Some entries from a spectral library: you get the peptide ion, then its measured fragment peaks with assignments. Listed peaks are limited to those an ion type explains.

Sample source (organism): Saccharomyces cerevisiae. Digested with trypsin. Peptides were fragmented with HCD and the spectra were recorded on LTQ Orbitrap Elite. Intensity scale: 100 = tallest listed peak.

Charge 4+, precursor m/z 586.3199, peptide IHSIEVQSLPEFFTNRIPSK
199.107 6 int. PE-CO
227.102 11 int. PE
251.150 7 b2
331.197 16 y3
338.182 4 b3
340.190 3 b6²⁺
374.170 5 int. PEF
438.732 10 b8-H2O²⁺
445.907 14 y11³⁺
447.736 3 b8²⁺
451.265 3 b4
552.311 5 a5
555.307 9 y9²⁺
580.308 28 b5
619.828 7 y10²⁺
659.350 4 y11-H2O²⁺
659.847 5 y11-NH3²⁺
661.366 5 b6-H2O
668.355 100 y11²⁺
679.376 20 b6
714.425 4 y6
724.896 11 y12²⁺
768.413 18 y13²⁺
807.435 6 b7
815.468 11 y7
823.932 5 y14-NH3²⁺
832.444 4 y14²⁺
876.455 20 b8-H2O
894.464 11 b8
962.538 11 y8
1109.604 14 y9
1238.644 6 y10
1335.698 4 y11
Confidence: very strong